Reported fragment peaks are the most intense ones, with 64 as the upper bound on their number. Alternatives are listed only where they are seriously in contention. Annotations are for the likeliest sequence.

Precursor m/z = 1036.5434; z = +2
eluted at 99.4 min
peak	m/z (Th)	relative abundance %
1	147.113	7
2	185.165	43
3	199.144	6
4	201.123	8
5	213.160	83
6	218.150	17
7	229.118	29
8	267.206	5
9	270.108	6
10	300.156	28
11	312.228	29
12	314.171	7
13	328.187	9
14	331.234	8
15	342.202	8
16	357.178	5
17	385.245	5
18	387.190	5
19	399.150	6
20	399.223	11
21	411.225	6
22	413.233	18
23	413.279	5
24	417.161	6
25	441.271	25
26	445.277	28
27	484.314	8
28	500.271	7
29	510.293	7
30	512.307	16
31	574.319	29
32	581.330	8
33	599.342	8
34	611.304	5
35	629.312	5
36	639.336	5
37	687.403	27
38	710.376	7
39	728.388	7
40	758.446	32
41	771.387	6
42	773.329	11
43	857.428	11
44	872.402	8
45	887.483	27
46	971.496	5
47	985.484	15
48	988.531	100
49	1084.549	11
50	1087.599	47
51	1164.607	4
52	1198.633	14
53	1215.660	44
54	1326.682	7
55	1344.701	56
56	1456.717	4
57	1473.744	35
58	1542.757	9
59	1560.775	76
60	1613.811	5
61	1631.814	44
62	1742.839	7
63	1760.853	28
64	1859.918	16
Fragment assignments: y1+ 147.113; a2+ 185.165; internal VV 199.144; y2-NH3+ 201.123; b2+ 213.160; y2+ 218.150; internal VE 229.118; internal VEA 300.156; b3+ 312.228; internal EAL 314.171; internal VVE 328.187; y3+ 331.234; internal EQV 357.178; internal VEAS 387.190; internal VVEA 399.223; a4+ 413.279; internal EASE 417.161; b4+ 441.271; y4+ 445.277; a5+ 484.314; b5+ 512.307; y5+ 574.319; b6-H2O+ 581.330; b6+ 599.342; y6+ 687.403; b7-H2O+ 710.376; b7+ 728.388; y7+ 758.446; b8+ 857.428; y8+ 887.483; y9-NH3+ 971.496; b9+ 985.484; y9+ 988.531; b10+ 1084.549; y10+ 1087.599; y11-NH3+ 1198.633; y11+ 1215.660; y12-H2O+ 1326.682; y12+ 1344.701; y13-NH3+ 1456.717; y13+ 1473.744; y14-H2O+ 1542.757; y14+ 1560.775; y15-H2O+ 1613.811; y15+ 1631.814; y16-H2O+ 1742.839; y16+ 1760.853; y17+ 1859.918
Best match: LVVEASEEQVTEALENLAK
Conf.: 0.99
Mods: none; Molecular formula: C89H150N22O34; Theoretical neutral mass: 2071.0685 Da; From protein: Trigger factor (tig, A1B0F4); Location: 131-149; Precursor neutral mass: 2071.072 Da; Stretches of unproven order: L1-V2

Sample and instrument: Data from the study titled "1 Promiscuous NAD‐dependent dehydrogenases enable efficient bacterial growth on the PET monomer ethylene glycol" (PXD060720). Source organism: Paracoccus denitrificans SD1. Experimental condition: material: cells. The peptides come from proteins digested with trypsin. Instrument = Orbitrap Exploris 480; fragmentation = HCD.